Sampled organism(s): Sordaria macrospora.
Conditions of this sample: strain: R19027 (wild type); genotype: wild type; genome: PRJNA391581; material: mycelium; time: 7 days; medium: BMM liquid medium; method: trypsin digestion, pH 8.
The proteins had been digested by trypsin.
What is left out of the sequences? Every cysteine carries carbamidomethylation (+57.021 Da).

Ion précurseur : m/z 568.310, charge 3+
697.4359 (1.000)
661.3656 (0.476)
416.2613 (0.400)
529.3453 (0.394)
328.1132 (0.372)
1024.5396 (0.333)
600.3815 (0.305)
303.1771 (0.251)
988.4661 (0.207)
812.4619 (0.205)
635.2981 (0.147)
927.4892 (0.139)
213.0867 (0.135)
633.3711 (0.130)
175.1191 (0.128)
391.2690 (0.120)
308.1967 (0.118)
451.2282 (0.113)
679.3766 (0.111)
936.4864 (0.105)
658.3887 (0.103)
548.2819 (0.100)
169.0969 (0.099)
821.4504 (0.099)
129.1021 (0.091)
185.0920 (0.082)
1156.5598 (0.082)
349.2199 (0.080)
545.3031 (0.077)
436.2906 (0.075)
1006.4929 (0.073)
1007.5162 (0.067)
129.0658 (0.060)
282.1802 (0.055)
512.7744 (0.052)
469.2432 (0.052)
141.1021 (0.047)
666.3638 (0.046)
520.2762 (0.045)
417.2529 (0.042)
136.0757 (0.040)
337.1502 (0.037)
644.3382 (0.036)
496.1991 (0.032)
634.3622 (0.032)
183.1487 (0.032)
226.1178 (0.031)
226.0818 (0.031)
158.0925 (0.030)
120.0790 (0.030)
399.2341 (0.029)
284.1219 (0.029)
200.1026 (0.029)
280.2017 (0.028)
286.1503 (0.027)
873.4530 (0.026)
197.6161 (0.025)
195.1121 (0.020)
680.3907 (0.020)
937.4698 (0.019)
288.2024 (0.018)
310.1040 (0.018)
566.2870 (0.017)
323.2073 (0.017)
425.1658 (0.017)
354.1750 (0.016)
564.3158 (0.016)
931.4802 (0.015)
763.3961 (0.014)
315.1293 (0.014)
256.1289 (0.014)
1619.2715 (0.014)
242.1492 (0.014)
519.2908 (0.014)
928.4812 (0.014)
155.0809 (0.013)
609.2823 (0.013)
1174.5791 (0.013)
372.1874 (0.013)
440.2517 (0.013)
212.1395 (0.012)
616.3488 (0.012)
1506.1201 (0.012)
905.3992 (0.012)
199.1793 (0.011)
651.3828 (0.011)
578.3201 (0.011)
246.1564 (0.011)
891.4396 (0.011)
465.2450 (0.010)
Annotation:
175.1191 y1
246.1564 y2
303.1771 y3
416.2613 y4
529.3453 y5
600.3815 y6
697.4359 y7
349.2199 y7(2+)
812.4619 y8
927.4892 y9
1024.5396 y10
512.7744 y10(2+)
666.3638 y13(2+)
372.1874 b3
469.2432 b4
566.2870 b5
679.3766 b6
1006.4929 b9
1174.5791 b11
644.3382 b12(2+)
158.0925 y1-17
286.1503 y3-17
399.2341 y4-17
1007.5162 y10-17
226.0818 b2-18
354.1750 b3-18
451.2282 b4-18
226.1178 b4-18(2+)
548.2819 b5-18
661.3656 b6-18
873.4530 b8-18
988.4661 b9-18
1156.5598 b11-18
651.3828 a6
129.0658 internal GA
141.1021 internal PA-28
169.0969 internal PA
185.0920 internal PD-28
195.1121 internal PP
213.0867 internal PD
242.1492 internal LGA
282.1802 internal PAI
284.1219 internal DPA
308.1967 internal PPI
323.2073 internal KPP
328.1132 internal PDD
425.1658 internal PDDP
436.2906 internal KPPI
520.2762 internal PPIPD
Peptide: ENKPPIPDDPAILGAR
Confidence: 0.99
Theoretical neutral mass: 1701.9050 Da
Bonds covered: 13 of 15